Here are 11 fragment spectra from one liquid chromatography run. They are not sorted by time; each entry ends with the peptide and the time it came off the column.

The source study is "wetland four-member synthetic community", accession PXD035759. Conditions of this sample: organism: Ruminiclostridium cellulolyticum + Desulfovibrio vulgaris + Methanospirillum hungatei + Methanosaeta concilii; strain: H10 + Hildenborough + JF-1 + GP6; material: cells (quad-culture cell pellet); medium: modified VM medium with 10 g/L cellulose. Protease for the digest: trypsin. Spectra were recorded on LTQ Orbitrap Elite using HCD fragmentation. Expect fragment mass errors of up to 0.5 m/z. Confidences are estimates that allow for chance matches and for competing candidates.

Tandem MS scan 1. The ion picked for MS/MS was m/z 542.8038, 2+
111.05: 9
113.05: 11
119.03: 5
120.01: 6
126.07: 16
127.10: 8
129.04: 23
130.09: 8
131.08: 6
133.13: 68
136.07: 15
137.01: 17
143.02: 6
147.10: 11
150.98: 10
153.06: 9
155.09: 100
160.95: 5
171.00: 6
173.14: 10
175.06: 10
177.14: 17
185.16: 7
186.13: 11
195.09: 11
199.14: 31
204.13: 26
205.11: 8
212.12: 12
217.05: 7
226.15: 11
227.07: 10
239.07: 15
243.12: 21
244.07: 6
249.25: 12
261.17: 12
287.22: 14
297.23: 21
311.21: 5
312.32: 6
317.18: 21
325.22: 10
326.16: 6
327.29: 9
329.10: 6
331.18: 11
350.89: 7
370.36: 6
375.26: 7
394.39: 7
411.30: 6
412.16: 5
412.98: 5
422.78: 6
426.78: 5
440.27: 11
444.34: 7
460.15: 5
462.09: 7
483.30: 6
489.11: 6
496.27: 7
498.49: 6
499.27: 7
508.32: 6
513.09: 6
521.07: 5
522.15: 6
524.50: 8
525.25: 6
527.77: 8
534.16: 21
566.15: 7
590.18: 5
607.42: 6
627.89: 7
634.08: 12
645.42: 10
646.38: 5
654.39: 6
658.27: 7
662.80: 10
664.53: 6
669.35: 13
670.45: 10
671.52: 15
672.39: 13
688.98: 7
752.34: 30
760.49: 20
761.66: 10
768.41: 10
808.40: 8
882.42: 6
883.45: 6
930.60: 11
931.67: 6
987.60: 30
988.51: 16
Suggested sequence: PGGIDTQVIGK (99%)
Fragment matches:
- 147.10: y1
- 204.13: y2
- 317.18: y3
- 645.42: y6
- 760.49: y7
- 930.60: y9
- 987.60: y10
- 155.09: b2
- 212.12: b3
- 325.22: b4
- 440.27: b5
- 669.35: b7
- 768.41: b8
- 129.04: y1-H2O
- 186.13: y2-H2O
- 137.01: b2-H2O
- 297.23: a4
- 646.38: y6 M+1
- 761.66: y7 M+1
- 931.67: y9 M+1
- 988.51: y10 M+1
Retention time: 33.8 min

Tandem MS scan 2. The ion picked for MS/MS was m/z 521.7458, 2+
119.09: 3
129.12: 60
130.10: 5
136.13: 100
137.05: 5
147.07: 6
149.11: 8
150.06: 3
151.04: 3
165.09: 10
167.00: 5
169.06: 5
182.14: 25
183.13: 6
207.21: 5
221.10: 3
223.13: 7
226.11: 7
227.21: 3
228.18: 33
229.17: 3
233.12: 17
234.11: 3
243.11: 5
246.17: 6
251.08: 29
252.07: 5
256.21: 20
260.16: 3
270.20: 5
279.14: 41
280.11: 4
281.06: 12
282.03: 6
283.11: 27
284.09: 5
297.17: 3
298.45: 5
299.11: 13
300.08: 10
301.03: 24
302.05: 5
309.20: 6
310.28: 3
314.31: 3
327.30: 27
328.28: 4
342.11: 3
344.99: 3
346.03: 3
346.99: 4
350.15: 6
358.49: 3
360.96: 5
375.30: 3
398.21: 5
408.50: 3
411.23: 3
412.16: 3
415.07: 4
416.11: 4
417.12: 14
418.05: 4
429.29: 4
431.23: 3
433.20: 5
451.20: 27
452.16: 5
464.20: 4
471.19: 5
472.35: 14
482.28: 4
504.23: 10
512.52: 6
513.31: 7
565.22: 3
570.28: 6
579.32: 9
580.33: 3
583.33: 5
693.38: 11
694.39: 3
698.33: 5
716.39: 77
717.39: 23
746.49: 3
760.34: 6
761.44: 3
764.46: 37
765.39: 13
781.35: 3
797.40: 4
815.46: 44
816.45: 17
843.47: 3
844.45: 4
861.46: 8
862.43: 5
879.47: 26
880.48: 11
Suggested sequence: YDANKPATY (99%)
Fragment matches:
- 182.14: y1
- 283.11: y2
- 451.20: y4
- 579.32: y5
- 693.38: y6
- 764.46: y7
- 879.47: y8
- 279.14: b2
- 350.15: b3
- 464.20: b4
- 760.34: b7
- 165.09: y1-NH3
- 433.20: y4-H2O
- 843.47: b8-H2O
- 844.45: b8-NH3
- 251.08: a2
- 452.16: y4 M+1
- 580.33: y5 M+1
- 694.39: y6 M+1
- 761.44: b7 M+1
- 765.39: y7 M+1
- 880.48: y8 M+1
Retention time: 13.5 min

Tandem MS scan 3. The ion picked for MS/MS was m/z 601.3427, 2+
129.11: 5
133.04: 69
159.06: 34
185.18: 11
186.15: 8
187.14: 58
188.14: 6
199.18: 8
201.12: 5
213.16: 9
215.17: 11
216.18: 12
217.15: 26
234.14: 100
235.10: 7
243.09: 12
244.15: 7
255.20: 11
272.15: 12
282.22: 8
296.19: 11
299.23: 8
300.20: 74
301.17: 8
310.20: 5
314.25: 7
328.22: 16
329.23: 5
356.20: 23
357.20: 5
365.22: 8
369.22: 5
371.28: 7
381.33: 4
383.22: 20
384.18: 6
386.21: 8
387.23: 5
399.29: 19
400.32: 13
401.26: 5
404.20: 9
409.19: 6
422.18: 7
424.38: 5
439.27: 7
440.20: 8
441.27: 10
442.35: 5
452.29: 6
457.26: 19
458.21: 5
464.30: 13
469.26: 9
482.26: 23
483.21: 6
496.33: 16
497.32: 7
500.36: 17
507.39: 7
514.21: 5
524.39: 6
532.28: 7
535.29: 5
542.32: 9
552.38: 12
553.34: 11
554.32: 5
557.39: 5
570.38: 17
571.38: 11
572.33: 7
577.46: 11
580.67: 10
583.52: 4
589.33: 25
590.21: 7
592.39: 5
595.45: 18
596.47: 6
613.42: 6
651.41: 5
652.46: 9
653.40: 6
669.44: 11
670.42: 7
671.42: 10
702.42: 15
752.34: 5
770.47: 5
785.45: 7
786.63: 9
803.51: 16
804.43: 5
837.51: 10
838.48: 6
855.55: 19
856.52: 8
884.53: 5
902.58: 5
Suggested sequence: SVIVTLGQGITN (99%)
Fragment matches:
- 133.04: y1
- 234.14: y2
- 404.20: y4
- 532.28: y5
- 589.33: y6
- 702.42: y7
- 803.51: y8
- 902.58: y9
- 187.14: b2
- 300.20: b3
- 399.29: b4
- 500.36: b5
- 613.42: b6
- 855.55: b9
- 216.18: y2-H2O
- 217.15: y2-NH3
- 386.21: y4-H2O
- 785.45: y8-H2O
- 884.53: y9-H2O
- 282.22: b3-H2O
- 381.33: b4-H2O
- 482.26: b5-H2O
- 595.45: b6-H2O
- 652.46: b7-H2O
- 837.51: b9-H2O
- 159.06: a2
- 272.15: a3
- 371.28: a4
- 770.47: a8
- 483.21: b5-H2O M+1
- 590.21: y6 M+1
- 596.47: b6-H2O M+1
- 804.43: y8 M+1
- 856.52: b9 M+1
Retention time: 41.6 min

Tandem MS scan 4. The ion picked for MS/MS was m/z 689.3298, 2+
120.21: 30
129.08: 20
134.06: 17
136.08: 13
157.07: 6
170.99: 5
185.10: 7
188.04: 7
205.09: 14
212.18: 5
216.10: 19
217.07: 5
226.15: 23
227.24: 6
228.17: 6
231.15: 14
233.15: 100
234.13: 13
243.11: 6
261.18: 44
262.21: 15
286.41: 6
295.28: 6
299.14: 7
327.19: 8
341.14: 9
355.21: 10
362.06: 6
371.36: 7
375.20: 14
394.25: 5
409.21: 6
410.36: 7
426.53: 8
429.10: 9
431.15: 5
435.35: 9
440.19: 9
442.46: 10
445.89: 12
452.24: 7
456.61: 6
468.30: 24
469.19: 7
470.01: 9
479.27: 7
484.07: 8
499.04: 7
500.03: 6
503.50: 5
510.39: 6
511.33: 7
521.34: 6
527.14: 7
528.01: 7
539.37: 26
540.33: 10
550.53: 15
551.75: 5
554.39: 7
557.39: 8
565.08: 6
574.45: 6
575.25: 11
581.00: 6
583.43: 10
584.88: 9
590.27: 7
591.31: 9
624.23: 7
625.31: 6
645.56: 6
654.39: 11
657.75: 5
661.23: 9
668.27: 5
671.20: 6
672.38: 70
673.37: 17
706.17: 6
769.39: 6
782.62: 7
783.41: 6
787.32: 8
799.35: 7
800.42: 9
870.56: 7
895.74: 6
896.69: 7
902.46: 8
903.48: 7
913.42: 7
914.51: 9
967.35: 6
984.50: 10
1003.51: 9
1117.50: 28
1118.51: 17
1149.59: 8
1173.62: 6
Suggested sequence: LFNTDDPKELAD (99%)
Fragment matches:
- 134.06: y1
- 205.09: y2
- 575.25: y5
- 672.38: y6
- 787.32: y7
- 902.46: y8
- 1003.51: y9
- 1117.50: y10
- 261.18: b2
- 375.20: b3
- 591.31: b5
- 1173.62: b10
- 557.39: y5-H2O
- 654.39: y6-H2O
- 769.39: y7-H2O
- 243.11: b2-H2O
- 913.42: b8-H2O
- 914.51: b8-NH3
- 233.15: a2
- 120.21: F immonium
- 673.37: y6 M+1
- 1118.51: y10 M+1
Retention time: 30.9 min

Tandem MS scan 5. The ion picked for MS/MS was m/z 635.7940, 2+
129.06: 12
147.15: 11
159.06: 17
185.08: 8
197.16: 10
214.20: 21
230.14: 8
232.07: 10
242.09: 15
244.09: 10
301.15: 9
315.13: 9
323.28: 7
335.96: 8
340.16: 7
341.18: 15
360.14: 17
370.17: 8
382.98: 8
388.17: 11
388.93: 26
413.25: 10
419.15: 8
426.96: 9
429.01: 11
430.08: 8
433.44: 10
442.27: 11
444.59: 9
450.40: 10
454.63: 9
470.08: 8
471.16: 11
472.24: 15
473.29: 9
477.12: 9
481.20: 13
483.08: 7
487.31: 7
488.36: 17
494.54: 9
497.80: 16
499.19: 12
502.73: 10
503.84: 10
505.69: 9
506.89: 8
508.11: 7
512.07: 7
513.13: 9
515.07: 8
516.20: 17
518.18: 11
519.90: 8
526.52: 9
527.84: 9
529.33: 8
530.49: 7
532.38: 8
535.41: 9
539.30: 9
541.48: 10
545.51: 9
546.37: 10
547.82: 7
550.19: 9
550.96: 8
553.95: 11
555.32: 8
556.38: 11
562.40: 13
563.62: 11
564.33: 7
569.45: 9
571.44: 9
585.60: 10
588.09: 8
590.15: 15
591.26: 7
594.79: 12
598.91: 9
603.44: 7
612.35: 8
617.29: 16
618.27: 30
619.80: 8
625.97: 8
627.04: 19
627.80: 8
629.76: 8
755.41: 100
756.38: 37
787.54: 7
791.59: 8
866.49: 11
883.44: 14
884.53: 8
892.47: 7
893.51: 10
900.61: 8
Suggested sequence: GSGWQPGERPAE (99%)
Fragment matches:
- 472.24: y4
- 755.41: y7
- 883.44: y8
- 535.41: y9 2+
- 388.17: b4
- 516.20: b5
- 370.17: b4-H2O
- 499.19: b5-NH3
- 360.14: a4
- 627.04: precursor-H2O 2+
- 159.06: W immonium
- 756.38: y7 M+1
- 884.53: y8 M+1
Retention time: 17.7 min

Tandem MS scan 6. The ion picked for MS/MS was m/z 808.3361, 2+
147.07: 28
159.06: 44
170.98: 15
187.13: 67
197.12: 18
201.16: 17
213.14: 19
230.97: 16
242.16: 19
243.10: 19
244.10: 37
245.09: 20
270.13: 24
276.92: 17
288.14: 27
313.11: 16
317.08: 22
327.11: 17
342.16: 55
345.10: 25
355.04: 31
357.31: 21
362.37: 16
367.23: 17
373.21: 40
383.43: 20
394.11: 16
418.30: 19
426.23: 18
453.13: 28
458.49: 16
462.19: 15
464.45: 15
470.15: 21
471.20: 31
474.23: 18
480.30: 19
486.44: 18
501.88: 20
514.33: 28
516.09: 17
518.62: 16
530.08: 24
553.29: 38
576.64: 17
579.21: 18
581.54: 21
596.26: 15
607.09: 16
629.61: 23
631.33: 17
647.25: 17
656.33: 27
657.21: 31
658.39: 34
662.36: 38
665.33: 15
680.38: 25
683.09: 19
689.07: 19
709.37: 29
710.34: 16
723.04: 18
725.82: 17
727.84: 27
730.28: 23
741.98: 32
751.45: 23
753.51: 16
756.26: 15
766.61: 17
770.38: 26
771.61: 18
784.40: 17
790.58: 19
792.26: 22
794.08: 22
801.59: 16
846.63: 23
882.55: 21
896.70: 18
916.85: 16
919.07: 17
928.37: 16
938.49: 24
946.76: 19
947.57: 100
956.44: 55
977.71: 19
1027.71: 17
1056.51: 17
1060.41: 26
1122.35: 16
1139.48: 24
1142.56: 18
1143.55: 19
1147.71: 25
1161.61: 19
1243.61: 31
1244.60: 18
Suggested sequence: DAGETWDAIWEHGE (99%)
Fragment matches:
- 342.16: y3
- 471.20: y4
- 657.21: y5
- 770.38: y6
- 956.44: y8
- 1142.56: y9
- 1243.61: y10
- 187.13: b2
- 244.10: b3
- 373.21: b4
- 474.23: b5
- 1244.60: y10 M+1
Retention time: 50.2 min

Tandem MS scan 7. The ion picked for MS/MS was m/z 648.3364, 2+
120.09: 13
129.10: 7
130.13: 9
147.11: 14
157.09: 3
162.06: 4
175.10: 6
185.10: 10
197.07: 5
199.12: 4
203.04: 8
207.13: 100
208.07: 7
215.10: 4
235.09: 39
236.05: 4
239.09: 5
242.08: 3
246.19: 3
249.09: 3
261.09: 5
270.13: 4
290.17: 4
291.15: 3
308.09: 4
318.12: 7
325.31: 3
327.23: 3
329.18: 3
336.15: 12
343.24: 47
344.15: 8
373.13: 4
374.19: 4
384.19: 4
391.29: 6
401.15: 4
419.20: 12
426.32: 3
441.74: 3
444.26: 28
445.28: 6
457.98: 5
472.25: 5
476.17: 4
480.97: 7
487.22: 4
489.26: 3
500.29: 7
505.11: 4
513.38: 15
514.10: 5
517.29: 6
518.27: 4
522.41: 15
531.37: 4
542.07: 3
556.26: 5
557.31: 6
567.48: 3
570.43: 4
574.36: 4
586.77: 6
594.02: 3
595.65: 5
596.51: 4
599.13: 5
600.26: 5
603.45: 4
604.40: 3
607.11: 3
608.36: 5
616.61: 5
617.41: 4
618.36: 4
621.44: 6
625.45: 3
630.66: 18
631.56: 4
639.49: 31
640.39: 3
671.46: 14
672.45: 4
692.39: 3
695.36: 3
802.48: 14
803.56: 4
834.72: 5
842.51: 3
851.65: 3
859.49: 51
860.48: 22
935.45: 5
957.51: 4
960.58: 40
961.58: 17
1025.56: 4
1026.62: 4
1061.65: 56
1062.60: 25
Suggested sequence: SFTTGMNITPVK (99%)
Fragment matches:
- 147.11: y1
- 246.19: y2
- 343.24: y3
- 444.26: y4
- 557.31: y5
- 671.46: y6
- 802.48: y7
- 859.49: y8
- 960.58: y9
- 1061.65: y10
- 235.09: b2
- 336.15: b3
- 129.10: y1-H2O
- 130.13: y1-NH3
- 426.32: y4-H2O
- 522.41: y10-H2O 2+
- 318.12: b3-H2O
- 419.20: b4-H2O
- 476.17: b5-H2O
- 935.45: b9-H2O
- 207.13: a2
- 308.09: a3
- 639.49: precursor-H2O 2+
- 120.09: F immonium
- 445.28: y4 M+1
- 672.45: y6 M+1
- 803.56: y7 M+1
- 860.48: y8 M+1
- 961.58: y9 M+1
- 1062.60: y10 M+1
Retention time: 31.7 min

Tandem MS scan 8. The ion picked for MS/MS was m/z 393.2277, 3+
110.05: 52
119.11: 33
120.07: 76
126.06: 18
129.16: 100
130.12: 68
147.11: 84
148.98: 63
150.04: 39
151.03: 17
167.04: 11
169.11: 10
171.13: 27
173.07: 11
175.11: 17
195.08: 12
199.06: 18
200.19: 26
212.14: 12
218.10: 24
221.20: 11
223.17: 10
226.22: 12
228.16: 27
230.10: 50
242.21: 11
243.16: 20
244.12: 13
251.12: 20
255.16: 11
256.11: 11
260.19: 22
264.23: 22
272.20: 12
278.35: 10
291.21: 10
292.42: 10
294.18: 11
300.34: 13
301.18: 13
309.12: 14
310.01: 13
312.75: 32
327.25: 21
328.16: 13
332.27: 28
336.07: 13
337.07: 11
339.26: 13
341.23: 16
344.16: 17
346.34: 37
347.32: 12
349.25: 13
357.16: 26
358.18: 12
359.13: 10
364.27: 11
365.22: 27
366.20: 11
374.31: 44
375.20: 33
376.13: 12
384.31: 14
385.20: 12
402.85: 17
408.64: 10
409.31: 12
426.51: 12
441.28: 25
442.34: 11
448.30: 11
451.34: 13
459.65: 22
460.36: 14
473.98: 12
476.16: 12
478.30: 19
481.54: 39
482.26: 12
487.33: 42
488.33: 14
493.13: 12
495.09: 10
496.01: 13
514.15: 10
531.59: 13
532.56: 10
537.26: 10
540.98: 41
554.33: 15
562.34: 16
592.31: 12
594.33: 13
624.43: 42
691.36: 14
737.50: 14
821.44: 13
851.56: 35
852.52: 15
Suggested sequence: PTQNLHINLK (99%)
Fragment matches:
- 147.11: y1
- 260.19: y2
- 374.31: y3
- 487.33: y4
- 624.43: y5
- 312.75: y5 2+
- 737.50: y6
- 851.56: y7
- 426.51: y7 2+
- 540.98: y9 2+
- 199.06: b2
- 327.25: b3
- 441.28: b4
- 554.33: b5
- 691.36: b6
- 346.34: b6 2+
- 402.85: b7 2+
- 129.16: y1-H2O
- 242.21: y2-H2O
- 243.16: y2-NH3
- 171.13: a2
- 110.05: H immonium
- 488.33: y4 M+1
- 852.52: y7 M+1
Retention time: 20.4 min

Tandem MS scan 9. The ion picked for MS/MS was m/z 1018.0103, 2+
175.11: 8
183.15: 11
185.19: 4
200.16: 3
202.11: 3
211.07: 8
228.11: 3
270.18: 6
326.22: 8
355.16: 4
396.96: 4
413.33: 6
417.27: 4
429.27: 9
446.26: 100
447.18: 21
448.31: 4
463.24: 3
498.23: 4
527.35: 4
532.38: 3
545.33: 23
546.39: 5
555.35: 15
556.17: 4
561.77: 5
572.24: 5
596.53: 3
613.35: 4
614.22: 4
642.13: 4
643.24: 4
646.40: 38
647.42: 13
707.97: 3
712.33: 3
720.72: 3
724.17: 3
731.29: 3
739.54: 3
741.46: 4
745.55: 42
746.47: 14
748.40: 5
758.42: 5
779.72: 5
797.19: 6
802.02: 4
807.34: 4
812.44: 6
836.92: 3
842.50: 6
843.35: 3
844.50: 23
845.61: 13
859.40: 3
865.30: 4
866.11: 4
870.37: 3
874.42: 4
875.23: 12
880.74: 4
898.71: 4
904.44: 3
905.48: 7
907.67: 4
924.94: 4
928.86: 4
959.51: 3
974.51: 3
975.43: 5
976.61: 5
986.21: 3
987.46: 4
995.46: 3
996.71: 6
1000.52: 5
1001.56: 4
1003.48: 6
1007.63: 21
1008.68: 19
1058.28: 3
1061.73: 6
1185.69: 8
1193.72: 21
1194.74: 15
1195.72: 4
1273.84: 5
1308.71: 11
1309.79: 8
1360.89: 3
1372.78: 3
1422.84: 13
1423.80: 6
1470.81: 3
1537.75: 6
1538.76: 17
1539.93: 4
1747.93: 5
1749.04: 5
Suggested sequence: LSSPIDNDWYVVTVPSSR (99%)
Fragment matches:
- 175.11: y1
- 446.26: y4
- 545.33: y5
- 646.40: y6
- 745.55: y7
- 844.50: y8
- 1007.63: y9
- 1193.72: y10
- 1308.71: y11
- 1422.84: y12
- 1537.75: y13
- 1747.93: y15
- 613.35: b6
- 842.50: b8
- 429.27: y4-NH3
- 527.35: y5-H2O
- 183.15: b2-H2O
- 270.18: b3-H2O
- 1372.78: b12-NH3
- 1000.52: a9
- 447.18: y4 M+1
- 546.39: y5 M+1
- 647.42: y6 M+1
- 746.47: y7 M+1
- 843.35: b8 M+1
- 845.61: y8 M+1
- 1194.74: y10 M+1
- 1309.79: y11 M+1
- 1423.80: y12 M+1
- 1749.04: y15 M+1
Retention time: 49.6 min

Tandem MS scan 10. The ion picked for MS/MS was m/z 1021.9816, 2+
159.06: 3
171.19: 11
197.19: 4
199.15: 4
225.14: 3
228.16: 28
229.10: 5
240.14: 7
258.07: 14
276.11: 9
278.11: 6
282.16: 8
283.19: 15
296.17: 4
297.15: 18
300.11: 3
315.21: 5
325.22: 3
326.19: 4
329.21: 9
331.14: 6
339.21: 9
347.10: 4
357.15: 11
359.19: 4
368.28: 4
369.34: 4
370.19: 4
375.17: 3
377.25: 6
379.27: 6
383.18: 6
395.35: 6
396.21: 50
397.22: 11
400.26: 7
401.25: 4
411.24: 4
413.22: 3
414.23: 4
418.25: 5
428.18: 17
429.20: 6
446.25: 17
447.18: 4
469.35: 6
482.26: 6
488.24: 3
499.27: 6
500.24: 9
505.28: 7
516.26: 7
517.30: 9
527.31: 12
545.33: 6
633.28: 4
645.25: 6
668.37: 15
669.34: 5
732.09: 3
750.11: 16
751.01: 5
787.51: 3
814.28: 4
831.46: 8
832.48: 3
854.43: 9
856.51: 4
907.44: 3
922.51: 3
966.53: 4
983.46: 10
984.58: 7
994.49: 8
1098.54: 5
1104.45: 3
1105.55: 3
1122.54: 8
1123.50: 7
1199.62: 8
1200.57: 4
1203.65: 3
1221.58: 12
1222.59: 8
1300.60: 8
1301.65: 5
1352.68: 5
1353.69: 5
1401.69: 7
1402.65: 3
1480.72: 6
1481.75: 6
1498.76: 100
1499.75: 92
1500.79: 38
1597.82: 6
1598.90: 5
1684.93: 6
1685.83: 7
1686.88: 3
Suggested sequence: AVGMSVPTTTDEWYQVMK (99%)
Fragment matches:
- 278.11: y2
- 377.25: y3
- 505.28: y4
- 668.37: y5
- 854.43: y6
- 983.46: y7
- 1098.54: y8
- 1199.62: y9
- 1300.60: y10
- 1401.69: y11
- 1498.76: y12
- 750.11: y12 2+
- 1597.82: y13
- 1684.93: y14
- 171.19: b2
- 228.16: b3
- 359.19: b4
- 446.25: b5
- 545.33: b6
- 488.24: y4-NH3
- 966.53: y7-NH3
- 1480.72: y12-H2O
- 1481.75: y12-NH3
- 428.18: b5-H2O
- 527.31: b6-H2O
- 331.14: a4
- 418.25: a5
- 517.30: a6
- 159.06: W immonium
- 447.18: b5 M+1
- 669.34: y5 M+1
- 984.58: y7 M+1
- 1200.57: y9 M+1
- 1301.65: y10 M+1
- 1402.65: y11 M+1
- 1499.75: y12 M+1
- 1598.90: y13 M+1
- 1685.83: y14 M+1
Retention time: 49.8 min

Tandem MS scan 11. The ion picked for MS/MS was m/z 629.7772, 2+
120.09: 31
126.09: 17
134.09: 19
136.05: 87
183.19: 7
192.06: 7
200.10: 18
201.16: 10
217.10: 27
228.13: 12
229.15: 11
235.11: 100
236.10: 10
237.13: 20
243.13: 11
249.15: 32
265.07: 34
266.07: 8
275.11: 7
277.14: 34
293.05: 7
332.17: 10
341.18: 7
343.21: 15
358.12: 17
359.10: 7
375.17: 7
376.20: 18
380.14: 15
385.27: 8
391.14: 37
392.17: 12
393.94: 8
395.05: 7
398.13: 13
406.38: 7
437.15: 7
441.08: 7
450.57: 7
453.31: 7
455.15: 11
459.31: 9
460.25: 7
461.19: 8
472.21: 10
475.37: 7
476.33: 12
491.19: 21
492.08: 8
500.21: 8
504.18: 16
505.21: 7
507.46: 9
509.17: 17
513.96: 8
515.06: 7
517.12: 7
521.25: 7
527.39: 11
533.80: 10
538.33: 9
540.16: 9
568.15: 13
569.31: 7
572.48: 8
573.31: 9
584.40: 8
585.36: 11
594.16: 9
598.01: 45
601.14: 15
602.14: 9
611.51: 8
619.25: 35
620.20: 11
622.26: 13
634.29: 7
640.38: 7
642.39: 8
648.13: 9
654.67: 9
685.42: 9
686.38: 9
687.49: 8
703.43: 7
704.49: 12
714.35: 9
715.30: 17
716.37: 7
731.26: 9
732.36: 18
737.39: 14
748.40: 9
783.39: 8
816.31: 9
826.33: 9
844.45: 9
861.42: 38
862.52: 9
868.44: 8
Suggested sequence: FENIDIEYTD (99%)
Fragment matches:
- 134.09: y1
- 235.11: y2
- 398.13: y3
- 640.38: y5
- 868.44: y7
- 277.14: b2
- 391.14: b3
- 504.18: b4
- 619.25: b5
- 732.36: b6
- 861.42: b7
- 217.10: y2-H2O
- 380.14: y3-H2O
- 509.17: y4-H2O
- 622.26: y5-H2O
- 714.35: b6-H2O
- 715.30: b6-NH3
- 249.15: a2
- 476.33: a4
- 136.05: Y immonium
- 392.17: b3 M+1
- 505.21: b4 M+1
- 620.20: b5 M+1
- 716.37: b6-NH3 M+1
- 862.52: b7 M+1
Retention time: 41.5 min